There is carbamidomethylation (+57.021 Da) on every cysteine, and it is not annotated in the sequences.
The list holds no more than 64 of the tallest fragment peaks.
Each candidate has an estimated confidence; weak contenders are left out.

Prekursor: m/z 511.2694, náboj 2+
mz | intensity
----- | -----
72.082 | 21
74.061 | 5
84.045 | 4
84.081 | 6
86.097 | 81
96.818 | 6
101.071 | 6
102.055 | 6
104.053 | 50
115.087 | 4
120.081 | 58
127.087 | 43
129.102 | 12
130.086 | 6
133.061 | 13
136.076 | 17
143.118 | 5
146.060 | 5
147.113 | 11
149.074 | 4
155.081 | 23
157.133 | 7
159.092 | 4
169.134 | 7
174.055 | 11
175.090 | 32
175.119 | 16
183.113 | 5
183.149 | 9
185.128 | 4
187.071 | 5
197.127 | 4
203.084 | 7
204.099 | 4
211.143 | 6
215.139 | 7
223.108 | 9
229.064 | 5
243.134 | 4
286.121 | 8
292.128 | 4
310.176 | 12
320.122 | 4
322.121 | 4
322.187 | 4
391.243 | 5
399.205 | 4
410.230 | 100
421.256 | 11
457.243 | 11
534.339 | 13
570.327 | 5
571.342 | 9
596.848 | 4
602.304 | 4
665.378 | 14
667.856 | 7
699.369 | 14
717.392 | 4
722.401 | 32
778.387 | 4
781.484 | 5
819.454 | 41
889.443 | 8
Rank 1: AMPGMLVFR
Match probability: 99%
PTMs: none | Error: -0.6 ppm | Matched intensity: 65% | Backbone bonds with an ion: 7 of 8 | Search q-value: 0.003 | Order taken from the database: A1-M2
Fragment matches:
m/z 72.082: imm. V
m/z 86.097: imm. L/I
m/z 104.053: imm. M
m/z 120.081: imm. F
m/z 127.087: PG-CO internal
m/z 155.081: PG internal
m/z 175.090: a2
m/z 175.119: y1
m/z 203.084: b2
m/z 286.121: MPG internal
m/z 322.187: y2
m/z 399.205: PGML internal
m/z 410.230: y7++
m/z 421.256: y3
m/z 534.339: y4
m/z 665.378: y5
m/z 722.401: y6
m/z 819.454: y7

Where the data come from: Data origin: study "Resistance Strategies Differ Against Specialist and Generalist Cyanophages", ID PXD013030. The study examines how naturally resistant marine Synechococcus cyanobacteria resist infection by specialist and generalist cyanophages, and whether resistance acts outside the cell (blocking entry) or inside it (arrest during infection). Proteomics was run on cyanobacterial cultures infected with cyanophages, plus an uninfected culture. Conditions of this sample: organism: Synechococcus; treatment: cyanophage infection. Proteolysis was carried out with trypsin. The fragmentation method was HCD, and the measurements were made on Q Exactive.